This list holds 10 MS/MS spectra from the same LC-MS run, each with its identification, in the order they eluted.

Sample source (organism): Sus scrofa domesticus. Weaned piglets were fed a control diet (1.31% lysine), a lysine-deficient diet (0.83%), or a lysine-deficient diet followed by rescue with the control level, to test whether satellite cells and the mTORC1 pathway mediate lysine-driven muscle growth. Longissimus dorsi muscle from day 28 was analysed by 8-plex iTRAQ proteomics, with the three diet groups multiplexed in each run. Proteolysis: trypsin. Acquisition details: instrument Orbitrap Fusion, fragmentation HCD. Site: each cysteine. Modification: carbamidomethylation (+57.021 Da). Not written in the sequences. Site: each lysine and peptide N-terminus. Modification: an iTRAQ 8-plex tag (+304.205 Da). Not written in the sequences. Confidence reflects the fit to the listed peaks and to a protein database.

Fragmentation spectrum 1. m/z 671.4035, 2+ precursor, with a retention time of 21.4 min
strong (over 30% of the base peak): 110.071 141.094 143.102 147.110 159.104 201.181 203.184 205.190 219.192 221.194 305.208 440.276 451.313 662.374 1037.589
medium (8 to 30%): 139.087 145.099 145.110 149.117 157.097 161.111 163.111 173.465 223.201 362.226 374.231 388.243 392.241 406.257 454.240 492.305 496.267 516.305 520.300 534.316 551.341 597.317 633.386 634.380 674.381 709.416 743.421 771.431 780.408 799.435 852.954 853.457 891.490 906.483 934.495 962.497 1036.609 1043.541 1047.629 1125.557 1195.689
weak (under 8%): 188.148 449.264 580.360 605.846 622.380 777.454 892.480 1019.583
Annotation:
451.313 y1
622.380 y3
709.416 y4
392.241 b1
449.264 b2
520.300 b3
633.386 b4
777.454 b6
891.490 b7
492.305 a3
Peptide call: SGAISGNK - 0.90
Error: +3.8 ppm; Measured neutral mass: 1340.792 Da; Peptide ends: one end was not made by the enzyme

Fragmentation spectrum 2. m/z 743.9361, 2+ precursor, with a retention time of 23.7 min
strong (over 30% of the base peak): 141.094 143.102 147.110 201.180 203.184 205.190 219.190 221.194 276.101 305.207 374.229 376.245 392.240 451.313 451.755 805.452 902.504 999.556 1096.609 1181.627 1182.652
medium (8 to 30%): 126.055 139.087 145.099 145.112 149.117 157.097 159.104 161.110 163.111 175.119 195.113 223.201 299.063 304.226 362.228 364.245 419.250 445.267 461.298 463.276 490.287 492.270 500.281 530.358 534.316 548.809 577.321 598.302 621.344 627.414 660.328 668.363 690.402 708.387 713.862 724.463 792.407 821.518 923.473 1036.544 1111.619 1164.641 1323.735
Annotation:
451.313 y1
1111.619 y8
376.245 b1
463.276 b2
534.316 b3
621.344 b4
923.473 b7
1036.544 b8
445.267 b2-H2O
305.207 intact tag
Peptide call: ASASSTNLK - 0.90
Error: -2.4 ppm; Measured neutral mass: 1485.858 Da; Peptide ends: one end was not made by the enzyme

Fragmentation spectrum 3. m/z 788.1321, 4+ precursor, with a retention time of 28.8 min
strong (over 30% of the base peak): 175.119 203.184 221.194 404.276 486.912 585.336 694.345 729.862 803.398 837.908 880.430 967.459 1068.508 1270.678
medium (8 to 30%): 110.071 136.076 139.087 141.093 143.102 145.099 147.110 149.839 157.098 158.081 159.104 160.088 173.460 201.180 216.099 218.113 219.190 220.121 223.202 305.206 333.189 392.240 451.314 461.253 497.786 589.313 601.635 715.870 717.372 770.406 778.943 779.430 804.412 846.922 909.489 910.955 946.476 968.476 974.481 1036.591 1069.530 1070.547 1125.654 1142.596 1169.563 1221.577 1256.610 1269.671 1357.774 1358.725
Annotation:
175.119 y1
333.189 y3
461.253 y4
589.313 y5
717.372 y6
880.430 y7
967.459 y8
1068.508 y9
1169.563 y10
1256.610 y11
392.240 b1
694.345 b10(2+)
729.862 b11(2+)
486.912 b11(3+)
803.398 b12(2+)
846.922 b13(2+)
910.955 b14(2+)
946.476 b15(2+)
837.908 b13-H2O(2+)
216.099 SQ internal
110.071 immonium H
136.076 immonium Y
Peptide call: SSAAHRQESEAFSQASTTSYQQQASR isolated at M+2 - 0.99
Measured neutral mass: 3148.499 Da (M+2 peak)

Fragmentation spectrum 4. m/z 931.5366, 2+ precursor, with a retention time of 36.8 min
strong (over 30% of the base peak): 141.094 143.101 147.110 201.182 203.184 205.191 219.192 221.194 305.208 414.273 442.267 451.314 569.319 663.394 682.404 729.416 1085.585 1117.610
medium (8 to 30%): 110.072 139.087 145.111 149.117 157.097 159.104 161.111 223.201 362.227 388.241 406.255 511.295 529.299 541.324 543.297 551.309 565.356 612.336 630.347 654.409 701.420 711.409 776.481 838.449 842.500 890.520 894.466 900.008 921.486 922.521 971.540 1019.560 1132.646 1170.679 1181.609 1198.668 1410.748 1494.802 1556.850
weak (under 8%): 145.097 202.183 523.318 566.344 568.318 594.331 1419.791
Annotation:
451.314 y1
566.344 y2
663.394 y3
776.481 y4
890.520 y5
1019.560 y6
1132.646 y7
1419.791 y10
442.267 b1
529.299 b2
630.347 b3
729.416 b4
842.500 b5
971.540 b6
1085.585 b7
543.297 b7(2+)
1198.668 b8
1410.748 b10
511.295 b2-H2O
612.336 b3-H2O
711.409 b4-H2O
414.273 a1
701.420 a4
1170.679 a8
922.521 precursor-NH3(2+)
110.072 immonium H
Peptide call: HSTVLENLPDK isolated at M+1 - 0.99
Measured neutral mass: 1861.059 Da (M+1 peak)

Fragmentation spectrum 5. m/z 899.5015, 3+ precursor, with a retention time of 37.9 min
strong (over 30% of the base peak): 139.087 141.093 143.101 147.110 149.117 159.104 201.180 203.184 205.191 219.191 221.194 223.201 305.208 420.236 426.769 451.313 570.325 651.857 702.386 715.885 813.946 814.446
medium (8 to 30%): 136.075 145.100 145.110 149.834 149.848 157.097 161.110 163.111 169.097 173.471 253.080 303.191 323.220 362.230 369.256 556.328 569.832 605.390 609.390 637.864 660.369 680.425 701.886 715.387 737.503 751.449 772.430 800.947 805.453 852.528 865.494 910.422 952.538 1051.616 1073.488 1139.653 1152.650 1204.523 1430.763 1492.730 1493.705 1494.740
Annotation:
451.313 y1
609.390 y3
680.425 y4
751.449 y5
865.494 y6
952.538 y7
1051.616 y8
1152.650 y9
737.503 b1
369.256 b1(2+)
852.528 b2
426.769 b2(2+)
1139.653 b5
570.325 b5(2+)
651.857 b6(2+)
1430.763 b7
715.885 b7(2+)
772.430 b8(2+)
813.946 b9-H2O(2+)
814.446 b9-NH3(2+)
136.075 immonium Y
305.208 intact tag
Peptide call: KDTGEYQITVSNAAGTK isolated at M+1 - 0.99
Measured neutral mass: 2695.483 Da (M+1 peak)

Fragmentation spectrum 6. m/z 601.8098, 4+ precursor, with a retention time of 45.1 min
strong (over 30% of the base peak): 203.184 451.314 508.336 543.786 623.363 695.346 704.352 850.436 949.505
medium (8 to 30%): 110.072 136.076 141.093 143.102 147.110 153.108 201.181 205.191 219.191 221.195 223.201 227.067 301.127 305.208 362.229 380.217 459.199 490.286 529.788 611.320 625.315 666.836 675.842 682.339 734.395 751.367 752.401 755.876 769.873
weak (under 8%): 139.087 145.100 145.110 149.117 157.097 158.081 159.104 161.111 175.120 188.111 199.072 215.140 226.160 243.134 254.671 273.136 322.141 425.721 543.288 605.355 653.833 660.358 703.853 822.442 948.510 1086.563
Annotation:
451.314 y1
226.160 y1(2+)
508.336 y2
254.671 y2(2+)
623.363 y3
752.401 y4
362.229 b1
490.286 b2
751.367 b4
850.436 b5
949.505 b6
1086.563 b7
543.786 b7(2+)
625.315 b8(2+)
675.842 b9(2+)
704.352 b10(2+)
769.873 b11(2+)
605.355 y3-H2O
734.395 y4-H2O
666.836 b9-H2O(2+)
695.346 b10-H2O(2+)
822.442 a5
215.140 LE-CO internal
243.134 LE internal
273.136 HY-CO internal
301.127 HY internal
322.141 YTG internal
459.199 HYTG internal
110.072 immonium H
136.076 immonium Y
Peptide call: GQTCVVHYTGMLEDGK isolated at M+1 - 0.99
Measured neutral mass: 2403.210 Da (M+1 peak)

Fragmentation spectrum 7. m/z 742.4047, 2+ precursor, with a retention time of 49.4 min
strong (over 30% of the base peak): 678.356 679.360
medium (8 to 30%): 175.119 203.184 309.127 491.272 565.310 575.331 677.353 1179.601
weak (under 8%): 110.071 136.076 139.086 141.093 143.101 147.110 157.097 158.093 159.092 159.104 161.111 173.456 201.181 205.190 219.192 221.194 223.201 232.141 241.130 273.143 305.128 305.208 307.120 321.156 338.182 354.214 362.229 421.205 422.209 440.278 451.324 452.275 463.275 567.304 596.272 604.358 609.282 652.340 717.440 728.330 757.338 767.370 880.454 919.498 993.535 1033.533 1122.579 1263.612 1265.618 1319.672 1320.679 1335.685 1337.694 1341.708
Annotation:
175.119 y1
338.182 y2
565.310 y4
767.370 y6
880.454 y7
993.535 y8
1122.579 y9
362.229 b1
491.272 b2
604.358 b3
717.440 b4
919.498 b6
1033.533 b7
158.093 y1-NH3
321.156 y2-NH3
463.275 a2
136.076 immonium Y
Peptide call: GEILSDNIYR - 0.99
Error: -2.5 ppm; Measured neutral mass: 1482.795 Da; Peptide ends: one end was not made by the enzyme

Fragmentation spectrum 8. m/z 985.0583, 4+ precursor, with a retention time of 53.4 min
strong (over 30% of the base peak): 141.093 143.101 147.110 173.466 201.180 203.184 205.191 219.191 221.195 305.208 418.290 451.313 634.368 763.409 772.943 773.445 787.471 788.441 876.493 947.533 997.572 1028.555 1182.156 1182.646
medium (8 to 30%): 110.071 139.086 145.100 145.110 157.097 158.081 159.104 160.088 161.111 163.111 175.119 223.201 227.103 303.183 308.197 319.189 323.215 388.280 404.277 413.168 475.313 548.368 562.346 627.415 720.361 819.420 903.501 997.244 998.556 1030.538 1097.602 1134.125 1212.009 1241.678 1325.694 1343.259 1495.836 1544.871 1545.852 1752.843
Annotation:
451.313 y1
903.501 y5
1097.602 y7
1544.871 y11
772.943 y11(2+)
1028.555 y16(2+)
1182.156 y19(2+)
788.441 y19(3+)
997.244 y22(3+)
418.290 b1
634.368 b3
763.409 b4
876.493 b5
947.533 b6
787.471 b9(2+)
562.346 y2-H2O
308.197 PPL internal
413.168 PEGE internal
627.415 PPK internal
773.445 y11(2+) isotope
997.572 y22(3+) isotope
Peptide call: LTDELAPPKPPLPEGEVPPPRPPPPEEK isolated at M+1 - 0.90
Measured neutral mass: 3936.204 Da (M+1 peak)

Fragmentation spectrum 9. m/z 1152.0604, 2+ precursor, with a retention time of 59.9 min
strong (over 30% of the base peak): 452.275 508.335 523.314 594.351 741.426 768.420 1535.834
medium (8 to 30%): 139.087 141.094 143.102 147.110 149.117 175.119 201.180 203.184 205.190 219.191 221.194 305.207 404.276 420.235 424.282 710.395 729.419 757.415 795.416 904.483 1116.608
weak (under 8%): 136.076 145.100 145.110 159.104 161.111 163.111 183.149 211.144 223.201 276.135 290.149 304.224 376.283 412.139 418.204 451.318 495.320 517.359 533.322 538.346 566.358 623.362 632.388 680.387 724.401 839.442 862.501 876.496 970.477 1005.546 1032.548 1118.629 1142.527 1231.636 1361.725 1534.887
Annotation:
451.318 y1
508.335 y2
623.362 y3
710.395 y4
839.442 y5
970.477 y6
1142.527 y8
452.275 b1
523.314 b2
594.351 b3
757.415 b4
904.483 b5
1032.548 b6
424.282 a1
495.320 a2
566.358 a3
729.419 a4
136.076 immonium Y
Peptide call: FAAYFQQGDMESN[+0.9840]GK isolated at M+1 - 0.90
Measured neutral mass: 2302.106 Da (M+1 peak)

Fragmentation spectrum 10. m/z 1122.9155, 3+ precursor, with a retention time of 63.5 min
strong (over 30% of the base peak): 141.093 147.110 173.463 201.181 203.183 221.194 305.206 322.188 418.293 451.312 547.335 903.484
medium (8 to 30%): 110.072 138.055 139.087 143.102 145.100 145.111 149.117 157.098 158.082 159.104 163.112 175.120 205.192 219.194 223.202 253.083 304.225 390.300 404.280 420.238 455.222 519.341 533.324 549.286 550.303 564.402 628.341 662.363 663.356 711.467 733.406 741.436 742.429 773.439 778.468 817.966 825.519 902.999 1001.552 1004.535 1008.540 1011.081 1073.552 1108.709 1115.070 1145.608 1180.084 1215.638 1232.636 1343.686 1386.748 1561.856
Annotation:
451.312 y1
564.402 y2
711.467 y3
825.519 y4
1108.709 y7
418.293 b1
547.335 b2
773.439 b4
1001.552 b6
1145.608 b8
1232.636 b9
390.300 a1
519.341 a2
110.072 immonium H
Peptide call: IEPELDGSSPVTSHDSSTN[+0.9840]GLINFIK - 0.85
Error: -6.1 ppm; Measured neutral mass: 3365.725 Da